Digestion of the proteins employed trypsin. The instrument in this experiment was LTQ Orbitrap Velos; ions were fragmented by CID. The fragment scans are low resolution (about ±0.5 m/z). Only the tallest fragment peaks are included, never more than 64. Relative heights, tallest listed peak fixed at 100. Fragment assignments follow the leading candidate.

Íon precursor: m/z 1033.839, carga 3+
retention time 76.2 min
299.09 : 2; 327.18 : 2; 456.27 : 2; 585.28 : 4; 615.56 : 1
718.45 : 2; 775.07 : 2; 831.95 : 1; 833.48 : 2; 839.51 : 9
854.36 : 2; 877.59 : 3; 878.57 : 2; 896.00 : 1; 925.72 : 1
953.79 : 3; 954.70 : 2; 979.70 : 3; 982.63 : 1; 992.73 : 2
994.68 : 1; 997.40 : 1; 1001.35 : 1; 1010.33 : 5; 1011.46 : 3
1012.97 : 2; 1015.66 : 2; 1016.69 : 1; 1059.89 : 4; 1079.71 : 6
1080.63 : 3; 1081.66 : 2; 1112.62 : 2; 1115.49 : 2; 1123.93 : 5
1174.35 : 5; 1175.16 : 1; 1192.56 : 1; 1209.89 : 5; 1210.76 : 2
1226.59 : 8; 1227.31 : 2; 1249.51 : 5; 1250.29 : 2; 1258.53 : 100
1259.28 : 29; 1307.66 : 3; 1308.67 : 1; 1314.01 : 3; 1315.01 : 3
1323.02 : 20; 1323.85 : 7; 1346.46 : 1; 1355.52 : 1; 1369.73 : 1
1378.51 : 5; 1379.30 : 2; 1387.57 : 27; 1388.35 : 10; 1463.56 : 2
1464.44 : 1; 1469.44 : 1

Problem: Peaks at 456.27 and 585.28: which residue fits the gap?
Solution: Gap: 129.01 | Match: glutamate (E) | Residue mass: 129.04

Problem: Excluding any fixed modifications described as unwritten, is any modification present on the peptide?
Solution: The answer is yes: oxidation on M20.

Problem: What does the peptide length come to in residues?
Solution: 26 residues in total.

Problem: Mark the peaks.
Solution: 877.59 y7; 992.73 y8 +D; 1079.71 y9 +S; 1307.66 y11 +DI; 775.07 y13(2+) +IK; 953.79 y16(2+) +DEI; 1010.33 y17(2+) +L; 1059.89 y18(2+) +V; 1123.93 y19(2+) +Q; 1174.35 y20(2+) +T; 1209.89 y21(2+) +A; 1258.53 y22(2+) +P; 839.51 y22(3+); 1323.02 y23(2+) +E; 1387.57 y24(2+) +E; 979.70 y25(3+) +Y; 456.27 b3 +YYE; 585.28 b4 +E; 878.57 y7+i; 1080.63 y9+i; 1308.67 y11+i

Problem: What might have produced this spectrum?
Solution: YYEEPATQVLDEIIKDISDM(ox)DIEVVR (99%)

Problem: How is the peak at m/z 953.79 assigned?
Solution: That peak, m/z 953.79, is y16(2+): the last 16 residues (DEIIKDISDMDIEVVR), charge 2+.

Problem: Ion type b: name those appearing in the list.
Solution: b3 and b4.